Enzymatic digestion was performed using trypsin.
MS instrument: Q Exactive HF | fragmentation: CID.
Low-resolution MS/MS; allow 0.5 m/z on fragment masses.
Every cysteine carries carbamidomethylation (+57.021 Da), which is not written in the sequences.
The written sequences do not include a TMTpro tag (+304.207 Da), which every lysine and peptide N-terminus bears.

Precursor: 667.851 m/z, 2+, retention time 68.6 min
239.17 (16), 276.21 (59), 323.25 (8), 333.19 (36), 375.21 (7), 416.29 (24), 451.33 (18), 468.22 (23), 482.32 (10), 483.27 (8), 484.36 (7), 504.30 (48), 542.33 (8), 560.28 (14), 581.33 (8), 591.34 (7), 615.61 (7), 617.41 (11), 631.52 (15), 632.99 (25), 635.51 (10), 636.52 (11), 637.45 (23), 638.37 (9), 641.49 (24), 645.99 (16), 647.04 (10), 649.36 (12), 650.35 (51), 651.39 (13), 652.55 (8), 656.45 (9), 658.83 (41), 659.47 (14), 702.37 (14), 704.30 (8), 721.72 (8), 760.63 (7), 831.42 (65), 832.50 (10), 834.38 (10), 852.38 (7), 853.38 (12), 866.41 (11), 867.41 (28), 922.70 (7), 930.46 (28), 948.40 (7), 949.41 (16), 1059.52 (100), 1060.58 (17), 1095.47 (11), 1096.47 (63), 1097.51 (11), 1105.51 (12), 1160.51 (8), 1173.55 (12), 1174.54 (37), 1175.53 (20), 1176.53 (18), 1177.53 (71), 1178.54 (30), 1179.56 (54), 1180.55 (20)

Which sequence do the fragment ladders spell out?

Converting the precursor at m/z 667.851 (2+) to neutral mass gives 1333.687 Da.

Start at 19.018 (water plus a proton) and follow the y series from the C-terminus:
y2 276.21: +257.19 = a mass that would fit A + W, or C(+57.02) + P, or E + Q, or R + T
y4 504.30: +228.09 = a mass that would fit D + L/I, or E + V, or M + P, or N + N
y6 704.30: +200.00 = a mass that would fit A + E, or L/I + S, or T + V
y7 867.41: +163.11 = Y
MH+ - last y ion: 467.28 = Y with the terminal +304.21

Starting from a proton (1.007), the b series reads from the N-terminus:
b1 468.22: +467.21 = Y with the terminal +304.21
b3 702.37: +234.15 = a mass that would fit A + Y, or F + S, or H + P, or M(+15.99) + S
b4 831.42: +129.05 = E
b5 930.46: +99.04 = V
b6 1059.52: +129.06 = E
b7 1160.51: +100.99 = T
The whole peptide (MH+ - H2O) lies 156.17 above the last b ion, matching R

From b 702.37, y 704.30 and the neutral mass: 70.97 = A

Assigned peptide YYAEVETR, theoretical mass 1333.684 Da.

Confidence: 0.99
Identified fragments: 276.21 is y2+, 468.22 is b1+, 504.30 is y4+, 658.83 is precursor-H2O++, 702.37 is b3+, 704.30 is y6+, 831.42 is b4+, 832.50 is b4+ isotope, 867.41 is y7+, 930.46 is b5+, 1059.52 is b6+, 1060.58 is b6+ isotope, 1160.51 is b7+